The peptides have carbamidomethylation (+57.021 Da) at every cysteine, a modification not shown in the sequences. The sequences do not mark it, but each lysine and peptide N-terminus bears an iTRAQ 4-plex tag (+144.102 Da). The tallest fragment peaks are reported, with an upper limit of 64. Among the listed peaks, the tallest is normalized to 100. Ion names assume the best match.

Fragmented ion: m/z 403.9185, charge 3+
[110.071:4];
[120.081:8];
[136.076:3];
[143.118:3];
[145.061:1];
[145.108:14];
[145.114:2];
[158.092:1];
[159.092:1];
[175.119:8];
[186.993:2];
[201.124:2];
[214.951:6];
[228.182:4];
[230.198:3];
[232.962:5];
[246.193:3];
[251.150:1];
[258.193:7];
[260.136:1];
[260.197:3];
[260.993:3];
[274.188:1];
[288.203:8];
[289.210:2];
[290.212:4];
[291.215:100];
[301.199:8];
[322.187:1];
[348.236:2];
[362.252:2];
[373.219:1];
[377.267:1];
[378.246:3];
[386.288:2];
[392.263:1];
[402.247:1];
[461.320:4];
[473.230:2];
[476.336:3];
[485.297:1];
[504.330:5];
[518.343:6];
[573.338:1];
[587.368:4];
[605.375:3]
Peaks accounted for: 291.215 y1 | 461.320 y3 | 518.343 y4 | 258.193 b1 | 504.330 b3 | 605.375 b4 | 274.188 y1-17 | 386.288 y2-18 | 587.368 b4-18 | 230.198 a1 | 377.267 a2 | 476.336 a3 | 145.061 internal-SG | 201.124 internal-VT | 120.081 immonium F | 145.108 intact tag
Top candidate: LFVTSGGLK
Confidence in the match: near certain
Could also be: n/a
Elemental formula: C51[13C]6H96N12[15N]2O14
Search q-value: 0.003
Protein: Sperm-associated antigen 6 (Spag6, Q9JLI7)
Organism: Mus musculus

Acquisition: This sample is of Mus musculus origin. Sample conditions: material: sperm; itraq mix: Cmtm4 knockout and wild type. Proteolysis: trypsin. The data come from Q Exactive.